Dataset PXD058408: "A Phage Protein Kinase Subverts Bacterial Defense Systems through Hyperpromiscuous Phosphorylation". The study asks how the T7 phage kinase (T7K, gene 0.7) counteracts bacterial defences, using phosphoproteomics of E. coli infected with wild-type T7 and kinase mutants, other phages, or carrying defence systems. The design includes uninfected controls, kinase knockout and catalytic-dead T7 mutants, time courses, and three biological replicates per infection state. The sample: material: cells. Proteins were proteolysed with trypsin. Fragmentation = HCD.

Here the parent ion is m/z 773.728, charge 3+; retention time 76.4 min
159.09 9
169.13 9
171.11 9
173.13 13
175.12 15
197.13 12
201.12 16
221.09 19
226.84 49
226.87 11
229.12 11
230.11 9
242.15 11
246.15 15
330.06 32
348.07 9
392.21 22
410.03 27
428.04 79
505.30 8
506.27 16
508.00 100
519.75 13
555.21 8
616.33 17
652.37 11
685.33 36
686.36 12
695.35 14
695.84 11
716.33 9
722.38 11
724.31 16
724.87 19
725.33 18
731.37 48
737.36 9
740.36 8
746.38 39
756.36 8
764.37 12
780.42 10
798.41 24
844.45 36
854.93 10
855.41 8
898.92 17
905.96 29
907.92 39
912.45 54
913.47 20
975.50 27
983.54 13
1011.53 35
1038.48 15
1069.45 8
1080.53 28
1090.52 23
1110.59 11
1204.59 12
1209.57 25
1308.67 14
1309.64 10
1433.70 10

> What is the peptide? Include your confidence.
RLGEDNINVVEGNEQFISASK (prob. 0.99)

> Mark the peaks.
b8: 912.45
b6: 685.33
b9: 1011.53
y10: 1080.53
y11: 1209.57
b7: 798.41
y4: 392.21
b16-H2O++: 898.92
b9++: 506.27
y13-H2O++: 695.35
b10: 1110.59
y6: 652.37
y13-NH3++: 695.84
y7: 780.42
y5: 505.30